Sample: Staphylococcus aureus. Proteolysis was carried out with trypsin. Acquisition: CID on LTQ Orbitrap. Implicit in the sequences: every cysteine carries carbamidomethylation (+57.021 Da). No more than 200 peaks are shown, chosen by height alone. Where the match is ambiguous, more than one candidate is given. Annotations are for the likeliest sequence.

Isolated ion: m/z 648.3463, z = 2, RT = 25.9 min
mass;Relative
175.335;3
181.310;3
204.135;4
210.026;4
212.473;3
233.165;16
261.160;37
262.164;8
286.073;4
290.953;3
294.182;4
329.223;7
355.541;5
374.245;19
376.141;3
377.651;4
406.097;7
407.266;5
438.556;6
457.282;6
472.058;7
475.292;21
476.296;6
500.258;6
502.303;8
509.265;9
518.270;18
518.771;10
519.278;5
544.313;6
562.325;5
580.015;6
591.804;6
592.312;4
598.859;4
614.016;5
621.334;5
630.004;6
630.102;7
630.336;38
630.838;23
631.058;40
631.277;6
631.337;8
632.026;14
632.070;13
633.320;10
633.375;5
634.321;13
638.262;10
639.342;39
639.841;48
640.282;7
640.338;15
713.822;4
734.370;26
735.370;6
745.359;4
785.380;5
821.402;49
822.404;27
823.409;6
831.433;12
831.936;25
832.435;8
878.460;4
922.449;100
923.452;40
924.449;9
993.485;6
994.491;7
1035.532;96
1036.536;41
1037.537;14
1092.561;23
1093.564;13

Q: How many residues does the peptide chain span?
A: Number of residues: 12.

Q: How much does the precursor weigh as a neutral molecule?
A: Multiplying (m/z − 1.00728) by 2 gives a neutral mass of 1294.678 Da.

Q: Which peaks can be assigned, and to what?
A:
ion	m/z
y2	204.135
y6	633.320
y7	734.370
y8	821.402
y9	922.449
y10	1035.532
y10++	518.270
y11++	591.804
b2	261.160
b3	374.245
b4	475.292
b5	562.325
b8	878.460
b9	993.485
b10	1092.561
y10-H2O++	509.265
b4-H2O	457.282
b5-H2O	544.313
a2	233.165
precursor-H2O++	639.342
b2 isotope	262.164
b4 isotope	476.296
y10++ isotope	518.771
precursor-H2O++ isotope	639.841
precursor-H2O++ 2nd isotope	640.338
y7 isotope	735.370
y8 isotope	822.404
y8 2nd isotope	823.409
y9 isotope	923.452
y9 2nd isotope	924.449
b9 isotope	994.491
y10 isotope	1036.536
y10 2nd isotope	1037.537
b10 isotope	1093.564

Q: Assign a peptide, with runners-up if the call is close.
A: {"IFITSTNTDVGK": "firm"}

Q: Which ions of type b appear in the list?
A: b2, b3, b4, b5, b8, b9 and b10.

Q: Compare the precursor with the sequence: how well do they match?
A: Calc. m/z 648.3457, error +0.9 ppm.

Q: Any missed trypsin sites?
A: Missed cleavages: none.

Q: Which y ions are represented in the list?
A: y2, y6, y7, y8, y9, y10 and y11.